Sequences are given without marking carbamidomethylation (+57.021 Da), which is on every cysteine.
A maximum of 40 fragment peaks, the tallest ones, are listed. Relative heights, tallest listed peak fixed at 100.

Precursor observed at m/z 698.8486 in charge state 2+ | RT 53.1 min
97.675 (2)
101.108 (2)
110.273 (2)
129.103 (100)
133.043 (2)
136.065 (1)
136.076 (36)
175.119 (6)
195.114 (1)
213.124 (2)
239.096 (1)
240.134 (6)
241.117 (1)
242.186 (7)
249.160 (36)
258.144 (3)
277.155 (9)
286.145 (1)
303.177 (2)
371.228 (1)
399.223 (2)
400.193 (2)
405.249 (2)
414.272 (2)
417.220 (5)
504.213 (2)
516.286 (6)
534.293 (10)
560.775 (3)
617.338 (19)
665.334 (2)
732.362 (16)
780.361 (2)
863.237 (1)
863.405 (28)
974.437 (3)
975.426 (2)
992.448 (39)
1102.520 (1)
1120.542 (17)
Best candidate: YLKEMDTVNQR (confidence 99%)
Chemical formula: C59H97N17O20S | Mass error: +0.7 ppm | Explained intensity: 69% | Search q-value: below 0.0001 | Source protein: Uncharacterized protein (LtaPh_3654300, A0A640KW84) | Protein's organism: Leishmania tarentolae | Stretches of unproven order: Y1-L2
Fragment annotation: 175.119 (y1) | 303.177 (y2) | 417.220 (y3) | 516.286 (y4) | 617.338 (y5) | 732.362 (y6) | 863.405 (y7) | 992.448 (y8) | 1120.542 (y9) | 560.775 (y9++) | 277.155 (b2) | 405.249 (b3) | 534.293 (b4) | 665.334 (b5) | 780.361 (b6) | 400.193 (y3-NH3) | 974.437 (y8-H2O) | 975.426 (y8-NH3) | 249.160 (a2) | 240.134 (KE-H2O internal) | 242.186 (LK internal) | 258.144 (KE internal) | 371.228 (LKE internal) | 504.213 (KEMD internal) | 101.108 (immonium K) | 136.076 (immonium Y)

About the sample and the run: Organisms in this study: Leishmania tarentolae and Trypanosoma cruzi cruzi. The sample was digested using trypsin. The instrument was Q Exactive, and the fragmentation method was HCD.